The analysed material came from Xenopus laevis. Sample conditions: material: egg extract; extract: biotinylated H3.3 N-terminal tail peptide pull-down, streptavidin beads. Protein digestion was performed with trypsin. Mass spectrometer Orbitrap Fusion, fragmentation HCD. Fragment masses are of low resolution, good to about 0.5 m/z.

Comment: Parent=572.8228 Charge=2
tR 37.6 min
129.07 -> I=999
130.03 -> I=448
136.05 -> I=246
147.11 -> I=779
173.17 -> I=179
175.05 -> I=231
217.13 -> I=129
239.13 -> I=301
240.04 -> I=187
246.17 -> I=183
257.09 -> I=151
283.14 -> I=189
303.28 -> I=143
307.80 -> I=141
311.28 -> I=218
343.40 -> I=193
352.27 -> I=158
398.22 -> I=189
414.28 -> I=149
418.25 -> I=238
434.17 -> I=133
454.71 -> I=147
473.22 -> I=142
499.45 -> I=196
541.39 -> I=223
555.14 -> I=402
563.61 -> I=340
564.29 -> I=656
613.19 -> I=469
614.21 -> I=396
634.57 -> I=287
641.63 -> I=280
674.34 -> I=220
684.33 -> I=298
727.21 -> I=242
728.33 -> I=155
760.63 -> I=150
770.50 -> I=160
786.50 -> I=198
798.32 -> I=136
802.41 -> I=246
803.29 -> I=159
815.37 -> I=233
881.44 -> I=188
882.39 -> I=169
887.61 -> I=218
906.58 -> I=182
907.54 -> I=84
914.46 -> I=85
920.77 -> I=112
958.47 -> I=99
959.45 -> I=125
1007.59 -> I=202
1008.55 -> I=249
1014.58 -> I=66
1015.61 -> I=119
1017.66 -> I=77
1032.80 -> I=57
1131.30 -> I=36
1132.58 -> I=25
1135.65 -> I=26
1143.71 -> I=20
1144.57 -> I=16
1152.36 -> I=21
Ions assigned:
147.11 y1 +K
246.17 y2 +V
418.25 y4 +AT
906.58 y8
1007.59 y9 +T
239.13 b2 +HT
307.80 b5++ +DFI
798.32 b7 +LA
129.07 y1-H2O
881.44 b8-H2O
473.22 a4
564.29 precursor-H2O++
907.54 y8 13C
ID: HTDFILATVK
How sure: secure
Close rivals: n/a
Modifications: none; Elemental formula: C53H85N13O15; Calculated mass: 1143.6288 Da; Mass error: +2.0 ppm; Intensity explained: 31%; Backbone bonds with an ion: 7 of 9; Observed mass: 1143.631 Da